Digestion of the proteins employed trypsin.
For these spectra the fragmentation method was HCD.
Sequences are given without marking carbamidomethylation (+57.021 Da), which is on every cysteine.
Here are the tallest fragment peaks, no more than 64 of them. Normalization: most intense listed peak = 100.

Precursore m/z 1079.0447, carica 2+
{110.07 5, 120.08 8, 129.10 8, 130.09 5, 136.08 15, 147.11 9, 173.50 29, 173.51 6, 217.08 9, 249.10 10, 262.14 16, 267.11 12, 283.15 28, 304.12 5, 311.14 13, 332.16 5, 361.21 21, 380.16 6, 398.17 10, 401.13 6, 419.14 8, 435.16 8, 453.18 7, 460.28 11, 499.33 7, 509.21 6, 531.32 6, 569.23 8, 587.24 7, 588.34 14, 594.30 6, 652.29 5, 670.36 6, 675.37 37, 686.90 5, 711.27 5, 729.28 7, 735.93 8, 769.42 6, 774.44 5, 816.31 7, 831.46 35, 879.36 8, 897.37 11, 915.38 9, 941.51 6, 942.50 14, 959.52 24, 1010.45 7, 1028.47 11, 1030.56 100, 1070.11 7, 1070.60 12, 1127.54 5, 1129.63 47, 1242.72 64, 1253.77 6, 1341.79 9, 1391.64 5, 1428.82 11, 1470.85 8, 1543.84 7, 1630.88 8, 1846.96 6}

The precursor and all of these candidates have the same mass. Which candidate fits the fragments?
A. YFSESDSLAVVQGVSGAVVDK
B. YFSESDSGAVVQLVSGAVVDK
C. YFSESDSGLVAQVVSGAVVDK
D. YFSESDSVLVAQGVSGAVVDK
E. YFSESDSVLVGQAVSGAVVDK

Option D: YFSESDSVLVAQGVSGAVVDK. Totals of matched b and y ions: 19 for A, 17 for B, 17 for C, 25 for D and 23 for E.

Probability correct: 0.99
Annotated peaks: 147.11 y1; 262.14 y2; 361.21 y3; 460.28 y4; 531.32 y5; 588.34 y6; 675.37 y7; 774.44 y8; 831.46 y9; 959.52 y10; 1030.56 y11; 1129.63 y12; 1242.72 y13; 1341.79 y14; 1428.82 y15; 1543.84 y16; 1630.88 y17; 1846.96 y19; 311.14 b2; 398.17 b3; 729.28 b6; 816.31 b7; 915.38 b8; 1028.47 b9; 1127.54 b10; 129.10 y1-H2O; 130.09 y1-NH3; 941.51 y10-H2O; 942.50 y10-NH3; 380.16 b3-H2O; 509.21 b4-H2O; 711.27 b6-H2O; 897.37 b8-H2O; 1010.45 b9-H2O; 283.15 a2; 217.08 int. SE; 304.12 int. SES; 419.14 int. SESD; 120.08 imm. F; 136.08 imm. Y